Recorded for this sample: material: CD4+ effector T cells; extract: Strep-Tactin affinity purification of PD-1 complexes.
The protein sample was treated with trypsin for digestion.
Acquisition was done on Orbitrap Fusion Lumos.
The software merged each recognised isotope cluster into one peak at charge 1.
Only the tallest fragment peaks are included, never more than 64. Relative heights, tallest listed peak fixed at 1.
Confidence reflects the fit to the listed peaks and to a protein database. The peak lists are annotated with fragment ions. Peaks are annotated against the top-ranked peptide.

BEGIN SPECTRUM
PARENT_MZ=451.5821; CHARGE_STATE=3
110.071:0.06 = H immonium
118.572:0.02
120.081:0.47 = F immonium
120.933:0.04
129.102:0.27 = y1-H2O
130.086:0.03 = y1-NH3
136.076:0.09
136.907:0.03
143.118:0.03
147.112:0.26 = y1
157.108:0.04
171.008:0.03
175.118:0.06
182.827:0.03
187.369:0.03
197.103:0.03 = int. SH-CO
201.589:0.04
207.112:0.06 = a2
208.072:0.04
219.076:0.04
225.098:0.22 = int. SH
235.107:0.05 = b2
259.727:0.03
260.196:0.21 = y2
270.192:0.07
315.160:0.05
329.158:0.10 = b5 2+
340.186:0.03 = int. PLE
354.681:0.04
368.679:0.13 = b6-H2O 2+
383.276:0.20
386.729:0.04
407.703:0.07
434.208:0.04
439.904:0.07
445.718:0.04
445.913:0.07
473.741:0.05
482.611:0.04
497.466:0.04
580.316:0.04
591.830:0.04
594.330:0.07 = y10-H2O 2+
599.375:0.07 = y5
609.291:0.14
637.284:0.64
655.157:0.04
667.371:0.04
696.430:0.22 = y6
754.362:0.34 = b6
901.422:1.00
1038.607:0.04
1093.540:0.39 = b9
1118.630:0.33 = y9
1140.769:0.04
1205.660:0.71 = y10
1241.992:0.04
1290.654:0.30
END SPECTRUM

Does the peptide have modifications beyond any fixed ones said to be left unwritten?
No, there is none to report.

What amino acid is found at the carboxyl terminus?
Lysine, symbol K.

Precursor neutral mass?
1351.724 Da, i.e. (m/z − 1.00728) × 3.

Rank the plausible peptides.
FSHREPPLELK
Confidence in the match: very strong, 99%

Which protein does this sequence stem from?
Actin-related protein 2/3 complex subunit 2 (Arpc2, Q9CVB6), residues 200 to 210.

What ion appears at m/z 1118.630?
The peak at m/z 1118.630 is assigned to y9, which represents the last 9 residues (HREPPLELK), charge 1+.

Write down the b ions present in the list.
b2, b5, b6 and b9.

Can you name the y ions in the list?
y1, y2, y5, y6, y9 and y10.